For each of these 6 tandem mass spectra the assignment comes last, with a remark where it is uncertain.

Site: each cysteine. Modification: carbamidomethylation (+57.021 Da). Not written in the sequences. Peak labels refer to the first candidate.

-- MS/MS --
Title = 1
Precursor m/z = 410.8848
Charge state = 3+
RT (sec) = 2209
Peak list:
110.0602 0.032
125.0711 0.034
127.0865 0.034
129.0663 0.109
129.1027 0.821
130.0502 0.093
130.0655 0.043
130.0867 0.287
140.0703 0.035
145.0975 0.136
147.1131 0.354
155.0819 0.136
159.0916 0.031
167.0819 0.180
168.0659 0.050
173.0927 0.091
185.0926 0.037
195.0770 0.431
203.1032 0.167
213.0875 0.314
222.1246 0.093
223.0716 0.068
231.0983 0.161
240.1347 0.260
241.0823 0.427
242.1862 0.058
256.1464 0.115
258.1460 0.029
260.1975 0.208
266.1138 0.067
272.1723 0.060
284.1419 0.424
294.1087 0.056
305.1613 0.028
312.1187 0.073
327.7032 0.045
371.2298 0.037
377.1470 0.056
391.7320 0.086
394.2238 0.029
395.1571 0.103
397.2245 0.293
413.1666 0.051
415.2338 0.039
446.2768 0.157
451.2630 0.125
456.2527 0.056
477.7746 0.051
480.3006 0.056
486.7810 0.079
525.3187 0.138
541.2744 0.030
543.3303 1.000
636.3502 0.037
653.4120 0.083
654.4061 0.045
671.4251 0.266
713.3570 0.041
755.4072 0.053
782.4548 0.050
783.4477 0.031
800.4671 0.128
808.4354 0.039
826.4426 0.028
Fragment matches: y1 +K = 147.1131; y2 +L = 260.1975; y3 +W = 446.2768; y4 +P = 543.3303; y4^2 = 272.1723; y5 +K = 671.4251; y6 +E = 800.4671; y7^2 +T = 451.2630; y8^2 +A = 486.7810; y1-18 = 129.1027; y1-17 = 130.0867; y2-18 = 242.1862; y4-18 = 525.3187; y5-17^2 = 327.7032; y6-18 = 782.4548; y6-17 = 783.4477; y6-18^2 = 391.7320; y8-18^2 = 477.7746; b2-18 = 241.0823; b3-18 = 312.1187; b4-18 = 413.1666; a2 = 231.0983; int AT-28 = 145.0975; int AT-18 = 155.0819; int AT = 173.0927; int EK-18 = 240.1347; int PW-28 = 256.1464; int EK = 258.1460; int PW = 284.1419; int PWL = 397.2245; int EKPW = 541.2744; immonium W = 159.0916
Sequences that fit:
- EEATEKPWLK: 99%
Modified residues: none

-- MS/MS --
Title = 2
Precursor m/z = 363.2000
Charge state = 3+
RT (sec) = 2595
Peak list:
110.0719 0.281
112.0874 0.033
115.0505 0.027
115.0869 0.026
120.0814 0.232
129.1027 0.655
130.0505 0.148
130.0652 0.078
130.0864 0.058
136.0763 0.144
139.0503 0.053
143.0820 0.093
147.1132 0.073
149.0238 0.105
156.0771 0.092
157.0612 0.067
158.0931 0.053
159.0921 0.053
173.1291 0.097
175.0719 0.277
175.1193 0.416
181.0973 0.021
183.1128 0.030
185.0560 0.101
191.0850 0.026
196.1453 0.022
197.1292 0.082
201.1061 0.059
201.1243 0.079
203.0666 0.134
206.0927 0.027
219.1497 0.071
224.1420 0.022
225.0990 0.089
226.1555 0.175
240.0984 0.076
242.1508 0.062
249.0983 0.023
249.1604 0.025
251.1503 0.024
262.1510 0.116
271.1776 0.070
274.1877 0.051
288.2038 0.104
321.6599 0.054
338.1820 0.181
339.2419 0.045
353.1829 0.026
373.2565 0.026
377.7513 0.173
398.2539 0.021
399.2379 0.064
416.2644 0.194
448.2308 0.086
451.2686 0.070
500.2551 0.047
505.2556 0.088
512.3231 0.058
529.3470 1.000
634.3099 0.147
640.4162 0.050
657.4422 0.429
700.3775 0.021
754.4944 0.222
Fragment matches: y1 +R = 175.1193; y2 +I = 288.2038; y3 +Q = 416.2644; y4 +L = 529.3470; y5 +K = 657.4422; y6 +P = 754.4944; y6^2 = 377.7513; b2 +DS = 203.0666; y1-17 = 158.0931; y2-17 = 271.1776; y3-18 = 398.2539; y3-17 = 399.2379; y4-17 = 512.3231; y5-17 = 640.4162; b2-18 = 185.0560; a2 = 175.0719; int PK = 226.1555; int LQ = 242.1508; int PKL = 339.2419; immonium R-17 = 112.0874
Sequences that fit:
- DSMPKLQIR: 90%
Modified residues: none

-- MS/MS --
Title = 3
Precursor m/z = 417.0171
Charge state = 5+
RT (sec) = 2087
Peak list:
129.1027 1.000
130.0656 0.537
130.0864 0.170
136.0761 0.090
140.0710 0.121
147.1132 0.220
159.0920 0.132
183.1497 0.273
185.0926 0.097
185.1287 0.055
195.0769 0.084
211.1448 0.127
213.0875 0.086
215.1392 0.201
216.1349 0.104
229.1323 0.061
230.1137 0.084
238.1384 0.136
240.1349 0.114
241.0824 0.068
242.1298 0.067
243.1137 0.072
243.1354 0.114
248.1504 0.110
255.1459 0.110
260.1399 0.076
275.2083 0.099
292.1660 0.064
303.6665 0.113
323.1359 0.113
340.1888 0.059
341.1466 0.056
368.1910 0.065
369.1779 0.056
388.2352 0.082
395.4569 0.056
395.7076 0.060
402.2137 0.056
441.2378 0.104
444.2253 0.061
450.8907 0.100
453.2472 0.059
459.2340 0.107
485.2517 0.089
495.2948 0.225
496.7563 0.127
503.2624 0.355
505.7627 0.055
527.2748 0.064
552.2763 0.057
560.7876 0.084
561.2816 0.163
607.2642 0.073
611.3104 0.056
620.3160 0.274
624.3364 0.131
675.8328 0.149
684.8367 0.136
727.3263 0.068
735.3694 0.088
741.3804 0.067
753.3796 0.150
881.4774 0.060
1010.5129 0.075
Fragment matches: y1 +K = 147.1132; y2 +K = 275.2083; y4 +GY = 495.2948; y4^2 = 248.1504; y5 +E = 624.3364; y6 +E = 753.3796; y7 +K = 881.4774; y7^2 = 441.2378; y8 +E = 1010.5129; y8^2 = 505.7627; y10^2 +TQ = 620.3160; y11^2 +E = 684.8367; y12^2 +L = 741.3804; b2 +SK = 216.1349; b3 +W = 402.2137; b4 +T = 503.2624; y1-18 = 129.1027; y1-17 = 130.0864; y5-18^2 = 303.6665; y6-18 = 735.3694; y6-18^2 = 368.1910; y8-18^2 = 496.7563; y9-18^2 = 560.7876; y9-17^2 = 561.2816; y10-18^2 = 611.3104; y11-18^2 = 675.8328; b4-18 = 485.2517; b9-18^2 = 527.2748; int PL-28 = 183.1497; int PL = 211.1448; int LE-28 = 215.1392; int TQ = 230.1137; int LE = 243.1354; int YK = 292.1660; int PLE = 340.1888; immonium Y = 136.0761; immonium W = 159.0920
Sequences that fit:
- SKWTPLETQEKEEGYKK: 99%
Modified residues: none

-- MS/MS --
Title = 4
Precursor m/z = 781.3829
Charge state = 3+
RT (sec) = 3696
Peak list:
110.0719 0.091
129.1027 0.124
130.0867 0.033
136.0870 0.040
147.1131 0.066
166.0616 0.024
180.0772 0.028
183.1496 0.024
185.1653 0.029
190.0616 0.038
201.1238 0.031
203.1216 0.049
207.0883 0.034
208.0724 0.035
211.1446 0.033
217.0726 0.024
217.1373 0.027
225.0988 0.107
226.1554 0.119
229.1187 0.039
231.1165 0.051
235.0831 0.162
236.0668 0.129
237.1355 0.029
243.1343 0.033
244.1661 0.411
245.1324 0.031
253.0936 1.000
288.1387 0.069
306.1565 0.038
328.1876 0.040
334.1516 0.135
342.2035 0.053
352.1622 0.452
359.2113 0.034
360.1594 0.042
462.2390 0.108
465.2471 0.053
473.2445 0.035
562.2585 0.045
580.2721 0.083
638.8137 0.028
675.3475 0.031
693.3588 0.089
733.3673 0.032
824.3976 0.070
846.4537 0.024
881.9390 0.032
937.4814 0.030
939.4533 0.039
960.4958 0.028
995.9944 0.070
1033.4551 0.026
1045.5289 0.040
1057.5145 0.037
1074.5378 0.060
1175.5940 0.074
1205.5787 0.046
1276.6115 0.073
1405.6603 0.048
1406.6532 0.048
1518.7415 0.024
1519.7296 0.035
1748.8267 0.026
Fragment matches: y1 +K = 147.1131; y2 +P = 244.1661; y4 +SM = 462.2390; y6 +RD = 733.3673; y7 +L = 846.4537; y8 +N = 960.4958; y9 +N = 1074.5378; y10 +M = 1205.5787; y11 +A = 1276.6115; y11^2 = 638.8137; y12 +E = 1405.6603; y13 +L = 1518.7415; y15^2 +LM = 881.9390; y16^2 +D = 939.4533; y17^2 +L = 995.9944; y18^2 +V = 1045.5289; b2 +DH = 253.0936; b3 +V = 352.1622; b4 +L = 465.2471; b5 +D = 580.2721; b6 +L = 693.3588; b7 +M = 824.3976; b8 +L = 937.4814; y1-18 = 129.1027; y1-17 = 130.0867; y2-18 = 226.1554; y9-17 = 1057.5145; b2-18 = 235.0831; b3-18 = 334.1516; b5-18 = 562.2585; b6-18 = 675.3475; a2 = 225.0988; int LD-28 = 201.1238; int LM-28 = 217.1373; int LD = 229.1187; int HV = 237.1355; int LE = 243.1343; int LM = 245.1324; int VLD = 328.1876; int LDL = 342.2035; int DLM = 360.1594; int LDLM = 473.2445; immonium H = 110.0719; y12 iso1 = 1406.6532
Sequences that fit:
- DHVLDLMLEAMNNLRDSMPK: 99%
Modified residues: none

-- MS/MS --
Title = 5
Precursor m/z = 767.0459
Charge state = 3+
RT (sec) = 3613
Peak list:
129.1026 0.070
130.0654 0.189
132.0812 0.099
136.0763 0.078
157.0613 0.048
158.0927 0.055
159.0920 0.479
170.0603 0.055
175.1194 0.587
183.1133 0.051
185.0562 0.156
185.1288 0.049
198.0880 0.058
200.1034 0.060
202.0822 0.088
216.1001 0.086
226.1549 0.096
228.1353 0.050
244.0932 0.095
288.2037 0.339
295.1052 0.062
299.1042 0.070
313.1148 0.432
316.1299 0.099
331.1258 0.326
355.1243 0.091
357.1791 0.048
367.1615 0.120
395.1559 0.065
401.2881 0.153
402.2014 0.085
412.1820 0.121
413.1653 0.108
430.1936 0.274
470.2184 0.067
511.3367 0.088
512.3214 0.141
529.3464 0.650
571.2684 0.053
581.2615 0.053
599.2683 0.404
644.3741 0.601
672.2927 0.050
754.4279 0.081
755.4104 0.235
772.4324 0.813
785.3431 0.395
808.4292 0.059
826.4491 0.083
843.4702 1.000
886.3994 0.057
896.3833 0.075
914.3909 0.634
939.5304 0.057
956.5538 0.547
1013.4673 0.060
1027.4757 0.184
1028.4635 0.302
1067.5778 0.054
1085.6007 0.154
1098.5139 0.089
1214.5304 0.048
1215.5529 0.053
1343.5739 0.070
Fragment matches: y1 +R = 175.1194; y2 +I = 288.2037; y3 +L = 401.2881; y4 +Q = 529.3464; y5 +D = 644.3741; y6 +Q = 772.4324; y7 +A = 843.4702; y8 +L = 956.5538; y9 +E = 1085.6007; b3 +N[Deamidated]SQ = 331.1258; b4 +V = 430.1936; b9 = 1028.4635; b10 +W = 1214.5304; b11 +E = 1343.5739; b11^2 = 672.2927; y1-17 = 158.0927; y4-18 = 511.3367; y4-17 = 512.3214; y6-18 = 754.4279; y6-17 = 755.4104; y7-17 = 826.4491; y8-17 = 939.5304; y9-18 = 1067.5778; b2-18 = 185.0562; b3-18 = 313.1148; b4-18 = 412.1820; b4-17 = 413.1653; a4 = 402.2014; int LA = 185.1288; int SQ-18 = 198.0880; int AQ = 200.1034; int SQ = 216.1001; int PK = 226.1549; int QV = 228.1353; int QD = 244.0932; int EW = 316.1299; int DQL = 357.1791; int PKDEE = 599.2683; int PKDEEW = 785.3431; immonium W = 159.0920
Sequences that fit:
- N[Deamidated]SQVPKDEEWELAQDQLIR: 50%
- NSQ[Deamidated]VPKDEEWELAQDQLIR: 45%
Positional isomers that this scan does not fully resolve.

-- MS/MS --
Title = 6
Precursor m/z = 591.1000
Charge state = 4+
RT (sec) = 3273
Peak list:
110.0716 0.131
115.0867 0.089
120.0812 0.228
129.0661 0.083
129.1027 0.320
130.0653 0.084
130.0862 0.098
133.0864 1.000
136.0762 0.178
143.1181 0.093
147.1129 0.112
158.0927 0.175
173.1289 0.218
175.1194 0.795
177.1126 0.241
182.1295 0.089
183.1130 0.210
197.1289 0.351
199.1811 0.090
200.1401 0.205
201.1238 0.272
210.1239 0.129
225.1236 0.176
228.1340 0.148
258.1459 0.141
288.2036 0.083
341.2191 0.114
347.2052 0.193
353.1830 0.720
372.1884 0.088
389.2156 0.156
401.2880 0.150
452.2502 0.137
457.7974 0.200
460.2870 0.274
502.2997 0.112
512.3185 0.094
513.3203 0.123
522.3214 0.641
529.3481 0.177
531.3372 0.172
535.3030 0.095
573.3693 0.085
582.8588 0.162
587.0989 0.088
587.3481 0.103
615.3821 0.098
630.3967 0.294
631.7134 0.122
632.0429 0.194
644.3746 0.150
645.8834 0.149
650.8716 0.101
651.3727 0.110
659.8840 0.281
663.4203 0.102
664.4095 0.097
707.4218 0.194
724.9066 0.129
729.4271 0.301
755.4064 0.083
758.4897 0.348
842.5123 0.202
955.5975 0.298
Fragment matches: y1 +R = 175.1194; y3 +TA = 347.2052; y4 +I = 460.2870; y5 +L = 573.3693; y6 +G = 630.3967; y7 +K = 758.4897; y8^2 +R = 457.7974; y9^2 +E = 522.3214; y11^2 +QE = 650.8716; b2 +[Gln->pyro-Glu]-QL = 225.1236; b3 +Q = 353.1830; b4 +V = 452.2502; b6 +VR = 707.4218; b9^2 +VVR = 531.3372; b11^2 +QE = 659.8840; b13^3 +ER = 535.3030; y1-17 = 158.0927; y9-18^2 = 513.3203; b11-17^2 = 651.3727; a2 = 197.1289; int QV-28 = 200.1401; int QV = 228.1340; int LQV = 341.2191
Sequences that fit:
- [Gln->pyro-Glu]-QLQVVRVVRQEERKGLITAR: 99%
Modified residues: cyclisation to pyroglutamate on the N-terminus

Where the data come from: Sampled organism(s): Homo sapiens. The digestion used trypsin. Fragmented by HCD.